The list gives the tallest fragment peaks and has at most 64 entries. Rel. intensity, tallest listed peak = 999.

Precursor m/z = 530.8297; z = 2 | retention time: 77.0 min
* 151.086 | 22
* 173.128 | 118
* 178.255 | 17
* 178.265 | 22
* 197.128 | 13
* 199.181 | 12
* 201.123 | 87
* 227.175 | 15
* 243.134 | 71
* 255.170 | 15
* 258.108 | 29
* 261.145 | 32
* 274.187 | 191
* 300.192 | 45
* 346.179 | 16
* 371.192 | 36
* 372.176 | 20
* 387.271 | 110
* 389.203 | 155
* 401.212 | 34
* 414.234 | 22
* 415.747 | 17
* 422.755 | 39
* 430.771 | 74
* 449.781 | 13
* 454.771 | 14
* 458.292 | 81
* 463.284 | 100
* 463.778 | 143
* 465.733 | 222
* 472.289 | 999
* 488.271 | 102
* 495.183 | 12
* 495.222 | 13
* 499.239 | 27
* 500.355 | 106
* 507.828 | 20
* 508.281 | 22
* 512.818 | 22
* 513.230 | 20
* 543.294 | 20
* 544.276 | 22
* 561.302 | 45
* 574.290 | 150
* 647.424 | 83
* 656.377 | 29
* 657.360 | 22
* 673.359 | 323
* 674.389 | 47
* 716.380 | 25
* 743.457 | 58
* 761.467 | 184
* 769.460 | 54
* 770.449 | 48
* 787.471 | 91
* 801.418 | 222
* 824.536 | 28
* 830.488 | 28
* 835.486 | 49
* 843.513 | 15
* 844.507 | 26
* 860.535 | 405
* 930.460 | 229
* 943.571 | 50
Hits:
- TVVNFLIRV (0.99)
Monoisotopic mass: 1059.6441 Da
Share of listed intensity explained: 58%
Bonds covered: 7 of 8
Order taken from the database: T1-V2
Peak assignments:
* 151.086 | 22 = unassigned
* 173.128 | 118 = a(2)
* 178.255 | 17 = unassigned
* 178.265 | 22 = unassigned
* 197.128 | 13 = unassigned
* 199.181 | 12 = int LI-CO
* 201.123 | 87 = b(2)
* 227.175 | 15 = int LI
* 243.134 | 71 = unassigned
* 255.170 | 15 = unassigned
* 258.108 | 29 = unassigned
* 261.145 | 32 = unassigned
* 274.187 | 191 = y(2)
* 300.192 | 45 = b(3)
* 346.179 | 16 = unassigned
* 371.192 | 36 = unassigned
* 372.176 | 20 = unassigned
* 387.271 | 110 = y(3)
* 389.203 | 155 = unassigned
* 401.212 | 34 = unassigned
* 414.234 | 22 = b(4)
* 415.747 | 17 = unassigned
* 422.755 | 39 = unassigned
* 430.771 | 74 = y(7)^2+
* 449.781 | 13 = unassigned
* 454.771 | 14 = unassigned
* 458.292 | 81 = unassigned
* 463.284 | 100 = b(8)-H2O^2+
* 463.778 | 143 = b(8)-NH3^2+
* 465.733 | 222 = unassigned
* 472.289 | 999 = b(8)^2+
* 488.271 | 102 = unassigned
* 495.183 | 12 = unassigned
* 495.222 | 13 = unassigned
* 499.239 | 27 = unassigned
* 500.355 | 106 = y(4)
* 507.828 | 20 = unassigned
* 508.281 | 22 = unassigned
* 512.818 | 22 = unassigned
* 513.230 | 20 = unassigned
* 543.294 | 20 = b(5)-H2O
* 544.276 | 22 = b(5)-NH3
* 561.302 | 45 = b(5)
* 574.290 | 150 = unassigned
* 647.424 | 83 = y(5)
* 656.377 | 29 = b(6)-H2O
* 657.360 | 22 = b(6)-NH3
* 673.359 | 323 = unassigned
* 674.389 | 47 = b(6)
* 716.380 | 25 = unassigned
* 743.457 | 58 = unassigned
* 761.467 | 184 = y(6)
* 769.460 | 54 = b(7)-H2O
* 770.449 | 48 = b(7)-NH3
* 787.471 | 91 = b(7)
* 801.418 | 222 = unassigned
* 824.536 | 28 = unassigned
* 830.488 | 28 = unassigned
* 835.486 | 49 = unassigned
* 843.513 | 15 = y(7)-NH3
* 844.507 | 26 = unassigned
* 860.535 | 405 = y(7)
* 930.460 | 229 = unassigned
* 943.571 | 50 = b(8)
Another precursor seems to contribute: M(ox)VVDIVQEL/2 at m/z 531.28, with y(2) 261.15, b(3) 346.18, y(3) 389.20, y(4) 488.27, b(5) 574.29, b(6) 673.36, y(6) 716.38, b(7) 801.42, b(8) 930.46

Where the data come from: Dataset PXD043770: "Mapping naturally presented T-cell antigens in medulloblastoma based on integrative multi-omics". Sampled organism(s): Homo sapiens. Sample details: material: brain tumor tissue; clinical group: medulloblastoma; extract: HLA class I immunoprecipitation (W6/32). Enzyme: none (no digestion step). Instrument and fragmentation method: Orbitrap Fusion Lumos, CID.